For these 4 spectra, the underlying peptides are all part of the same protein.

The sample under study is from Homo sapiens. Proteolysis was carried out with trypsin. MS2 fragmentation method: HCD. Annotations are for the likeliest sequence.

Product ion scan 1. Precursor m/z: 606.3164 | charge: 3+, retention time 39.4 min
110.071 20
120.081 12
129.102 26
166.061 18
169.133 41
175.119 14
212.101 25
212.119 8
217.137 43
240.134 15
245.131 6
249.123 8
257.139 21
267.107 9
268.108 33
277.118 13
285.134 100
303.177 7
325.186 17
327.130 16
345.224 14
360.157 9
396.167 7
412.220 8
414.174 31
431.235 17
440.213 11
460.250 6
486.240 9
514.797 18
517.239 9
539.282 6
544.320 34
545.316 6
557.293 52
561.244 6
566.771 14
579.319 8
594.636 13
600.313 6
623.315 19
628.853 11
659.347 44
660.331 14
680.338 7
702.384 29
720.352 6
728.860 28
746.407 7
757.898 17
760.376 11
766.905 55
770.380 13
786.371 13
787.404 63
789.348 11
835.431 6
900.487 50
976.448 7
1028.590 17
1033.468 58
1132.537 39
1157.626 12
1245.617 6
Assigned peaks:
m/z 175.119: y1 +R
m/z 303.177: y2 +Q
m/z 431.235: y3 +Q
m/z 544.320: y4 +I
m/z 659.347: y5 +D
m/z 787.404: y6 +Q
m/z 900.487: y7 +L
m/z 1028.590: y8 +K
m/z 514.797: y8 2+
m/z 1157.626: y9 +E
m/z 579.319: y9 2+
m/z 628.853: y10 2+ +V
m/z 702.384: y11 2+ +F
m/z 766.905: y12 2+ +E
m/z 835.431: y13 2+ +H
m/z 557.293: y13 3+
m/z 285.134: b2 +FH
m/z 414.174: b3 +E
m/z 561.244: b4 +F
m/z 789.348: b6 +VE
m/z 770.380: y6-NH3
m/z 396.167: b3-H2O
m/z 257.139: a2
m/z 600.313: parent-H2O 3+
m/z 249.123: int. EF-CO
m/z 267.107: int. HE
m/z 277.118: int. EF
m/z 110.071: immonium H
m/z 120.081: immonium F
Suggested sequence: FHEFVEKLQDIQQR [high, 99%]

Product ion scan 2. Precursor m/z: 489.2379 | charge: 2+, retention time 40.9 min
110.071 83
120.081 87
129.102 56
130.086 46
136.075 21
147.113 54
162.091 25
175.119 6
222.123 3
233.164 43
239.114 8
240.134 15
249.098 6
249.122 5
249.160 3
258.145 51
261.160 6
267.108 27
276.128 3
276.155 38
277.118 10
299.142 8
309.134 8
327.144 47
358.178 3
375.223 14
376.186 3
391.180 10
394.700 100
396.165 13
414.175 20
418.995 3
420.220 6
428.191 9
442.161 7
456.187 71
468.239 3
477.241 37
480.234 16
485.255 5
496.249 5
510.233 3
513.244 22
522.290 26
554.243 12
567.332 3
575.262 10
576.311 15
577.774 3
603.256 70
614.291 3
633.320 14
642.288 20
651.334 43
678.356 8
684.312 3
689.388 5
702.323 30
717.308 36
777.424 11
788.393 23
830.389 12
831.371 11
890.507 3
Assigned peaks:
m/z 147.113: y1 +K
m/z 276.155: y2 +E
m/z 375.223: y3 +V
m/z 522.290: y4 +F
m/z 651.334: y5 +E
m/z 788.393: y6 +H
m/z 394.700: y6 2+
m/z 327.144: b2 +[+42.0106]-FH
m/z 456.187: b3 +E
m/z 603.256: b4 +F
m/z 702.323: b5 +V
m/z 831.371: b6 +E
m/z 129.102: y1-H2O
m/z 130.086: y1-NH3
m/z 258.145: y2-H2O
m/z 633.320: y5-H2O
m/z 309.134: b2-H2O
m/z 684.312: b5-H2O
m/z 162.091: a1
m/z 428.191: a3
m/z 575.262: a4
m/z 480.234: parent-H2O 2+
m/z 239.114: int. HE-CO
m/z 249.098: int. HE-H2O
m/z 249.122: int. EF-CO
m/z 267.108: int. HE
m/z 277.118: int. EF
m/z 358.178: int. EFV-H2O
m/z 376.186: int. EFV
m/z 396.165: int. HEF-H2O
m/z 414.175: int. HEF
m/z 513.244: int. HEFV
m/z 110.071: immonium H
m/z 120.081: immonium F
Suggested sequence: [+42.0106]-FHEFVEK [high, 99%]

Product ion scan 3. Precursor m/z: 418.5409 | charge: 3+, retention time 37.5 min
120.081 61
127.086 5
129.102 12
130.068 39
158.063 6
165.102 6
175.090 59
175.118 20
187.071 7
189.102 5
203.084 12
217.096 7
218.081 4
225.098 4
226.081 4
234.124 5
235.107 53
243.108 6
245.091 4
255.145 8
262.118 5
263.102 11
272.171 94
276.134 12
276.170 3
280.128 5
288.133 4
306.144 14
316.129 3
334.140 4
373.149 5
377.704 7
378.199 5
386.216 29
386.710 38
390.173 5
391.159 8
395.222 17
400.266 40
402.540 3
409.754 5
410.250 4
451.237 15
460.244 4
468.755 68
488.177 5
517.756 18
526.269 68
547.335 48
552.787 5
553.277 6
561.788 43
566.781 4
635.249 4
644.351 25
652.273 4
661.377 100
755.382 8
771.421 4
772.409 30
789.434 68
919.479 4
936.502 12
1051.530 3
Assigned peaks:
m/z 175.118: y1 +R
m/z 272.171: y2 +P
m/z 400.266: y3 +K
m/z 547.335: y4 +F
m/z 661.377: y5 +N
m/z 789.434: y6 +Q
m/z 395.222: y6 2+
m/z 936.502: y7 +F
m/z 468.755: y7 2+
m/z 1051.530: y8 +N[+0.9840]
m/z 526.269: y8 2+
m/z 561.788: y9 2+ +A
m/z 203.084: b2 +MA
m/z 255.145: y2-NH3
m/z 644.351: y5-NH3
m/z 772.409: y6-NH3
m/z 386.710: y6-NH3 2+
m/z 919.479: y7-NH3
m/z 460.244: y7-NH3 2+
m/z 517.756: y8-NH3 2+
m/z 553.277: y9-NH3 2+
m/z 175.090: a2
m/z 187.071: int. AN[+0.9840]
m/z 234.124: int. NF-CO
m/z 235.107: int. N[+0.9840]F-CO
m/z 243.108: int. QN
m/z 262.118: int. NF
m/z 263.102: int. N[+0.9840]F
m/z 276.134: int. FQ
m/z 276.170: int. FK
m/z 334.140: int. AN[+0.9840]F
m/z 390.173: int. FQN
m/z 391.159: int. N[+0.9840]FQ
m/z 120.081: immonium F
Suggested sequence: MAN[+0.9840]FQNFKPR [high, 99%]

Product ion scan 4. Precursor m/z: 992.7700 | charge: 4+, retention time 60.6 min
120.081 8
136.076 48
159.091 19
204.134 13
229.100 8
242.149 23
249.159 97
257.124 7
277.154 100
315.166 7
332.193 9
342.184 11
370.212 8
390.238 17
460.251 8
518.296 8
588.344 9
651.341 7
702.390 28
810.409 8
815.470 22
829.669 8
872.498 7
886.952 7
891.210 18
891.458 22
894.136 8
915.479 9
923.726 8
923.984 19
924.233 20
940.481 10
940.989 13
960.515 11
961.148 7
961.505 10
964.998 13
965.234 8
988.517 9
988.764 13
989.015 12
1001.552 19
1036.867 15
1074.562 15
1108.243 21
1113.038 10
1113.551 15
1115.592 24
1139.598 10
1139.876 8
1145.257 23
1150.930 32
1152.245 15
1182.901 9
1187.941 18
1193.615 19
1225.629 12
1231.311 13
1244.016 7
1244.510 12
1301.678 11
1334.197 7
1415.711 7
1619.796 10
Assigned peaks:
m/z 204.134: y2 +GK
m/z 332.193: y3 +Q
m/z 460.251: y4 +Q
m/z 588.344: y5 +K
m/z 702.390: y6 +N
m/z 815.470: y7 +I
m/z 1001.552: y8 +W
m/z 1115.592: y9 +N
m/z 1301.678: y10 +W
m/z 651.341: y10 2+
m/z 1415.711: y11 +N
m/z 1619.796: y13 +GF
m/z 810.409: y13 2+
m/z 940.481: y15 2+ +FL
m/z 1113.038: y18 2+ +VMD
m/z 960.515: y24 3+
m/z 1036.867: y26 3+ +ND
m/z 1074.562: y27 3+ +L
m/z 1108.243: y28 3+ +T
m/z 1150.930: y29 3+ +Q
m/z 1193.615: y30 3+ +Q
m/z 1231.311: y31 3+ +L
m/z 277.154: b2 +LY
m/z 390.238: b3 +L
m/z 518.296: b4 +Q
m/z 872.498: b15 2+
m/z 1334.197: b23 2+
m/z 315.166: y3-NH3
m/z 249.159: a2
m/z 988.517: parent-NH3 4+
m/z 242.149: int. LQ
m/z 257.124: int. QQ
m/z 120.081: immonium F
m/z 136.076: immonium Y
m/z 159.091: immonium W
m/z 940.989: y15 2+ 13C
m/z 988.764: parent-NH3 4+ 13C
m/z 989.015: parent-NH3 4+ 13C2
Suggested sequence: LYLQQTLNDTVGRKIVMDFLGFNWNWINKQQGK [high, 99%]

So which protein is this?
Hypoxia-inducible factor 1-alpha inhibitor (HIF1AN, Q9NWT6).

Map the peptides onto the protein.
MANFQNFKPR (108-117), FHEFVEK (125-131), FHEFVEKLQDIQQR (125-138), LYLQQTLNDTVGRKIVMDFLGFNWNWINKQQGK (144-176).

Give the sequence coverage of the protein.
covered=57; length=349 residues; coverage=16%